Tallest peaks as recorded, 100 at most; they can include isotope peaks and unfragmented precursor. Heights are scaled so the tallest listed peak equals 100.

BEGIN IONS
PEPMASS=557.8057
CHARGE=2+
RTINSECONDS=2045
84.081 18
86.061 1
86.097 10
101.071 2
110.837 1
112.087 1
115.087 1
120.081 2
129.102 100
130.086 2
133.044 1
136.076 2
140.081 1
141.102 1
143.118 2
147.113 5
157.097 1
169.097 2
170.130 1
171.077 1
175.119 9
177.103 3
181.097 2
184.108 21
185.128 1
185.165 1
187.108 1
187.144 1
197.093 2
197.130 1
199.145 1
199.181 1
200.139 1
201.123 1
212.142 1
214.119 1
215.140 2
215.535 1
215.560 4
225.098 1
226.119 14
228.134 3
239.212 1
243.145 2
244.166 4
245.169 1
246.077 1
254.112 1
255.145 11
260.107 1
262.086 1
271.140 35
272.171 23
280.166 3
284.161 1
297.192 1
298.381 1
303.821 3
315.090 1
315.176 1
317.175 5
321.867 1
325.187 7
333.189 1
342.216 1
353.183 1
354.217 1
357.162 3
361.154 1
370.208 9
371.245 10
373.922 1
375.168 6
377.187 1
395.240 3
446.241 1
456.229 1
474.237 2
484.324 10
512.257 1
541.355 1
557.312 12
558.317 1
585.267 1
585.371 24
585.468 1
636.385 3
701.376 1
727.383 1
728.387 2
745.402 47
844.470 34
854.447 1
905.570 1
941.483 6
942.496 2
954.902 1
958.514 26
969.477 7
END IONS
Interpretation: [Carbamidomethyl]-VNVC[Carbamidomethyl]TLVPR
Posterior probability: 0.85
Monoisotopic mass: 1113.5965 Da | Precursor mass error: +0.3 ppm | Matched intensity: 68% | Cleavages seen: 7 of 8 | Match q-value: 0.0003 | Observed mass: 1113.597 Da
Labelled peaks: a1 129.102 | y6 745.402 | b2 271.140 | y7 844.470 | y8 958.514 | y5 585.371 | y2 272.171 | y2-NH3 255.145 | imm L/I 86.097 | y4 484.324 | y1 175.119 | b3 370.208 | y8-NH3 941.483 | internal C[Carbamidomethyl]TL 375.168 | internal C[Carbamidomethyl]TL-H2O 357.162 | internal VC[Carbamidomethyl]TL 474.237 | a2 243.145 | internal TL 215.140 | b3-NH3 353.183 | internal VC[Carbamidomethyl]T 361.154 | internal C[Carbamidomethyl]T 262.086 | internal TL-CO 187.144 | y3-NH3 354.217 | a3 342.216 | internal VC[Carbamidomethyl] 260.107 | internal NV 214.119 | imm R-NH3 112.087 | b1 157.097 | b2-NH3 254.112 | imm C(cam) 133.044 | internal VP 197.130

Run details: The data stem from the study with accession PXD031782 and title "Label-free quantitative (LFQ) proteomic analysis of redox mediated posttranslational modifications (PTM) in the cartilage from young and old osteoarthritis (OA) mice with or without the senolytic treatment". The sample material stems from Mus musculus. Experimental condition: strain: C57BL/6; material: knee joint cartilage; health: osteoarthritis (anterior cruciate ligament transection). Proteolysis: trypsin. Tandem mass spectra were obtained on Q Exactive HF.